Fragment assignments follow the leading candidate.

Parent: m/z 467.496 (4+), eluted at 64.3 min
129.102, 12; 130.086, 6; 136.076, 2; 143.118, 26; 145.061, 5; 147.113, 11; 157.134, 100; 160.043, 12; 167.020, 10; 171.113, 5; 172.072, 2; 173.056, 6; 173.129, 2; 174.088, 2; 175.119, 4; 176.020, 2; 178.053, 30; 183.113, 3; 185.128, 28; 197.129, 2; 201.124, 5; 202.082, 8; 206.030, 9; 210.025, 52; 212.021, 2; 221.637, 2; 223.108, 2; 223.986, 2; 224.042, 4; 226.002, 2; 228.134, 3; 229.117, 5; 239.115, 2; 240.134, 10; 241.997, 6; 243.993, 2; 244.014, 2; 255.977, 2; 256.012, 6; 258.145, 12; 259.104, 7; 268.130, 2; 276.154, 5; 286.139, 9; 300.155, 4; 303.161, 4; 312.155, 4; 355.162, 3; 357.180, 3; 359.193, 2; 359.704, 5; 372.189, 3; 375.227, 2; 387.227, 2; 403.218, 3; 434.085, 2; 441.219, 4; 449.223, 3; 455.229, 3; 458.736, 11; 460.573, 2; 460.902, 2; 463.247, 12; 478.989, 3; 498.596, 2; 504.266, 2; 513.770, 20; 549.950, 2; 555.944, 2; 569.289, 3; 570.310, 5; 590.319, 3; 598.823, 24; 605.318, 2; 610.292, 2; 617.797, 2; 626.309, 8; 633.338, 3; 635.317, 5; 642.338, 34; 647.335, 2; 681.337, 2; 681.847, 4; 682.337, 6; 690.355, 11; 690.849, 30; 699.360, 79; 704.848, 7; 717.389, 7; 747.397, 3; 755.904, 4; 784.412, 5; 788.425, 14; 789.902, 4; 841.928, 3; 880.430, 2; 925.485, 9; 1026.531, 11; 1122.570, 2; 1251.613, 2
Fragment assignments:
y1: 147.113
y2: 276.154
y3: 375.227
y4: 504.266
y6: 717.389
y6++: 359.193
y7: 788.425
y8: 925.485
y8++: 463.247
y9: 1026.531
y9++: 513.770
y10++: 570.310
y11++: 598.823
y12++: 642.338
y13++: 699.360
y14++: 755.904
y15++: 784.412
y16++: 841.928
b2: 185.128
b3: 300.155
b4: 357.180
y1-H2O: 129.102
y1-NH3: 130.086
y2-H2O: 258.145
y12-H2O++: 633.338
y13-H2O++: 690.355
y13-NH3++: 690.849
y14-NH3++: 747.397
a2: 157.134
int GI-CO: 143.118
int SG: 145.061
int GI: 171.113
int DG: 173.056
int NS-CO: 174.088
int LD-CO: 201.124
int NS: 202.082
int IN: 228.134
int LD: 229.117
int TH: 239.115
int NSG: 259.104
int LDG: 286.139
int GINS: 372.189
Hits:
1. ALDGINSGITHAGREVEK (firm)
Modified residues: none; Molecular formula: C78H131N25O28; Theoretical neutral mass: 1865.9595 Da; Intensity explained: 66%; Cleavages seen: 15 of 17; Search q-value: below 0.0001; Taxon: Homo sapiens; Neutral mass: 1865.955 Da

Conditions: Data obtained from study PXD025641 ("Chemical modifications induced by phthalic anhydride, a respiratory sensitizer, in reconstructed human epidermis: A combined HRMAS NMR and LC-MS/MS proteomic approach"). The sample was sourced from Homo sapiens. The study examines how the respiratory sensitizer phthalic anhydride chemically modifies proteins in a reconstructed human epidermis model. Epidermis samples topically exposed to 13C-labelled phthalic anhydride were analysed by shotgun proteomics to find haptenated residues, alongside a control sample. The sample: material: reconstructed human epidermis. Cleavage enzyme: trypsin. Spectrometer: Q Exactive HF.